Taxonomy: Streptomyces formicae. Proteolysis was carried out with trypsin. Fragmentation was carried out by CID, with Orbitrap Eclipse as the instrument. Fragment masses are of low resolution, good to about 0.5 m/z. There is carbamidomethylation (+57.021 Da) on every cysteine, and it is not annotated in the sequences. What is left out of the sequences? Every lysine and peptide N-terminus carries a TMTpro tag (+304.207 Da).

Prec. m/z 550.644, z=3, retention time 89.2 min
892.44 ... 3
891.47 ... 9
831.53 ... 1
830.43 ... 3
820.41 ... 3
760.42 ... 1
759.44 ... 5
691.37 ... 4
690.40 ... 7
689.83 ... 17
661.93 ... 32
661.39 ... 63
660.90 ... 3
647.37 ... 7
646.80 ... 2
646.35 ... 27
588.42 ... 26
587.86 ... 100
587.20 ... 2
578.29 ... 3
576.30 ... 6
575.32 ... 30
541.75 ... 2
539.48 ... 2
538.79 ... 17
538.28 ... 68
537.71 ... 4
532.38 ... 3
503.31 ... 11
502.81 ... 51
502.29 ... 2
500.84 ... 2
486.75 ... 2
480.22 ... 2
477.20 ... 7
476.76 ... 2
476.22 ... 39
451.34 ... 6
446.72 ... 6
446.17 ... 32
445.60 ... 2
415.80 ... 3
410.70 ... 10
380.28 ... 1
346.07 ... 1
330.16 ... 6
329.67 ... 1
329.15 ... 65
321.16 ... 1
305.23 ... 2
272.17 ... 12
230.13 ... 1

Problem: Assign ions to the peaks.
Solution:
272.17	y2
329.15	y3
476.22	y4
575.32	y5
646.35	y6
759.44	y7
830.43	y8
415.80	y8^2
578.29	b3
820.41	b5
410.70	b5^2
891.47	b6
446.17	b6^2
502.81	b7^2
538.28	b8^2
587.86	b9^2
661.39	b10^2
689.83	b11^2
576.30	y5 13C
760.42	y7 13C
831.53	y8 13C
892.44	b6 13C

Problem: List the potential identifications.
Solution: ASDIEALAVFGPR
Probability: 0.99

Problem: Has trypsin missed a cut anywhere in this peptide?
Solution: No missed cleavages.